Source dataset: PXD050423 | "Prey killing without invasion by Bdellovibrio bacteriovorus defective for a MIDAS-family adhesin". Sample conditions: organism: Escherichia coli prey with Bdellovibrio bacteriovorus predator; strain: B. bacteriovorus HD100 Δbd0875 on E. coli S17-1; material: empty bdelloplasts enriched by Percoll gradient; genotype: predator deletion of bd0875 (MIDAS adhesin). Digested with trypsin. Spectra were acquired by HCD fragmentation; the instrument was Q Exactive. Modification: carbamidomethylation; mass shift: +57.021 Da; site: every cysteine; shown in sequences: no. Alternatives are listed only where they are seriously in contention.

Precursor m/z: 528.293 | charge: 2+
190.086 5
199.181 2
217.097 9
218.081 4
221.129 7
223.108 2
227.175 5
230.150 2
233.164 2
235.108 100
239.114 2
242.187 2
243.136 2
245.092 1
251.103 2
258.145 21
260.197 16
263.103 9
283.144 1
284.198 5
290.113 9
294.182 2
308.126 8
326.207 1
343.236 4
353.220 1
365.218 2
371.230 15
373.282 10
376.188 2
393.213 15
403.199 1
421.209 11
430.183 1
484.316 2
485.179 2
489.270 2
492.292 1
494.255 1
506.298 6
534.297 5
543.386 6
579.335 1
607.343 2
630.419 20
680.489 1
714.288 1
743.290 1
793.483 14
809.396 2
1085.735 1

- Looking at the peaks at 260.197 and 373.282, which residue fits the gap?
  Taking the difference yields 113.085, in agreement with leucine or isoleucine (L/I), residue mass 113.084.

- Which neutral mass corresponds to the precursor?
  Take the m/z, subtract 1.00728, multiply what remains by 2, and you get 1054.571 Da.

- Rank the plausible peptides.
    DFYSGIILK, secure

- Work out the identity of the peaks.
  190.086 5 n/a
199.181 2 int. II-28
217.097 9 n/a
218.081 4 n/a
221.129 7 n/a
223.108 2 int. YS-28
227.175 5 int. II
230.150 2 n/a
233.164 2 n/a
235.108 100 a2
239.114 2 n/a
242.187 2 y2-18
243.136 2 n/a
245.092 1 b2-18
251.103 2 int. YS
258.145 21 int. SGI
260.197 16 y2
263.103 9 b2
283.144 1 n/a
284.198 5 int. GII
290.113 9 int. YSG-18
294.182 2 n/a
308.126 8 int. YSG
326.207 1 n/a
343.236 4 n/a
353.220 1 n/a
365.218 2 n/a
371.230 15 int. SGII
373.282 10 y3
376.188 2 n/a
393.213 15 n/a
403.199 1 n/a
421.209 11 int. YSGI
430.183 1 n/a
484.316 2 n/a
485.179 2 n/a
489.270 2 n/a
492.292 1 n/a
494.255 1 n/a
506.298 6 n/a
534.297 5 n/a
543.386 6 y5
579.335 1 n/a
607.343 2 n/a
630.419 20 y6
680.489 1 n/a
714.288 1 n/a
743.290 1 n/a
793.483 14 y7
809.396 2 n/a
1085.735 1 n/a

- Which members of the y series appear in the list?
  y2, y3, y5, y6 and y7.